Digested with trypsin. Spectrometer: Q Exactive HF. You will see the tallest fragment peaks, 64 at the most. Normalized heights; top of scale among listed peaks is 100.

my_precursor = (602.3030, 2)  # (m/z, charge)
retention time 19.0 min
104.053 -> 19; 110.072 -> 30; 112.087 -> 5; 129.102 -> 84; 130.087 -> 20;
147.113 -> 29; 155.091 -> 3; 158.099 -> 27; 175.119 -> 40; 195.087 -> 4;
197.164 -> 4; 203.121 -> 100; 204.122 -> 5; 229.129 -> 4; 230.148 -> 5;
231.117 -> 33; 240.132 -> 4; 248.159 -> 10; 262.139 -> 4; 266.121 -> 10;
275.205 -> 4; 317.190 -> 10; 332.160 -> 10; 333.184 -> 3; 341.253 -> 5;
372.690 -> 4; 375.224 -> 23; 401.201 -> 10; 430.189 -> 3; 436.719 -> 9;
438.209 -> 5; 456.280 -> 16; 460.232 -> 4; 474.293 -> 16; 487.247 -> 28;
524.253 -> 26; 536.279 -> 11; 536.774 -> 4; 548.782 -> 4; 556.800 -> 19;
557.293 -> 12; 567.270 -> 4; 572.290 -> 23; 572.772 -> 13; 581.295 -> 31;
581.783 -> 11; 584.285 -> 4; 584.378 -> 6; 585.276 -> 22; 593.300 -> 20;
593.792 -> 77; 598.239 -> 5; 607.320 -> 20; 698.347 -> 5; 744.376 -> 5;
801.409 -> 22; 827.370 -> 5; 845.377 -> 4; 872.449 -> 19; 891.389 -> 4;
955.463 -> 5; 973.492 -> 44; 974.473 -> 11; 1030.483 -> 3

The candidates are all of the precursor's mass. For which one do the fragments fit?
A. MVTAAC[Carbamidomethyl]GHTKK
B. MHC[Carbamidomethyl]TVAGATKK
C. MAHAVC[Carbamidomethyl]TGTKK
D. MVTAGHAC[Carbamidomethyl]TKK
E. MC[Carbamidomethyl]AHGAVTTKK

MVTAGHAC[Carbamidomethyl]TKK, choice D. The b and y ions that match come to 11 for A, 3 for B, 3 for C, 16 for D and 3 for E.

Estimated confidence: almost certain, 99%
Peak assignments: a2+ 203.121, y1-H2O+ 129.102, prec-NH3++ 593.792, y9+ 973.492, b2+ 231.117, H immonium 110.072, y1+ 147.113, y9++ 487.247, y7+ 801.409, prec-H2O++ 593.300, y1-NH3+ 130.087, y5+ 607.320, M immonium 104.053, y8+ 872.449, y4+ 536.279, y7++ 401.201, internal AGH 266.121, b3+ 332.160, y8++ 436.719, y6+ 744.376, internal TK 230.148, y9-H2O+ 955.463, a2+ M+1 204.122, b5+ 460.232, y10++ 536.774, y2+ 275.205, y6++ 372.690, internal GH 195.087